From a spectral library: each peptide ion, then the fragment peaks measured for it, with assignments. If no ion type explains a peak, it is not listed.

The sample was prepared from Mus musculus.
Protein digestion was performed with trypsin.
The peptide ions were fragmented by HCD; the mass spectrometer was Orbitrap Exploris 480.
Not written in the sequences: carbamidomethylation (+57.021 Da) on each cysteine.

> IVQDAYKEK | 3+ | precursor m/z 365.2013
* 129.102=1000 = y1-H2O
* 130.086=177 = y1-NH3
* 136.076=610 = immonium Y
* 147.113=243 = y1
* 185.165=395 = a2
* 213.159=64 = b2
* 258.144=234 = y2-H2O
* 276.155=184 = y2
* 315.130=84 = int. QDA
* 319.679=62 = y5^2
* 386.240=111 = y3-H2O
* 404.251=331 = y3
* 432.216=341 = y7-H2O^2
* 432.709=574 = y7-NH3^2
* 490.759=59 = y8^2
* 492.244=64 = int. AYKE
* 567.312=201 = y4
* 638.347=212 = y5
* 736.352=193 = y6-NH3
* 753.374=504 = y6
* 864.404=232 = y7-NH3
Estimated confidence: 0.99

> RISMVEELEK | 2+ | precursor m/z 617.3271
* 129.102=1000 = y1-H2O
* 130.086=176 = y1-NH3
* 147.112=224 = y1
* 258.142=171 = y2-H2O
* 389.240=58 = y3
* 488.260=60 = b4
* 587.335=127 = b5
* 699.341=55 = b6-NH3
* 716.373=283 = b6
* 817.423=175 = a7
* 828.391=60 = b7-NH3
* 845.417=646 = b7
* 930.500=124 = a8
* 958.499=174 = b8
* 1059.547=161 = y9-H2O
* 1087.545=212 = b9
Estimated confidence: 0.99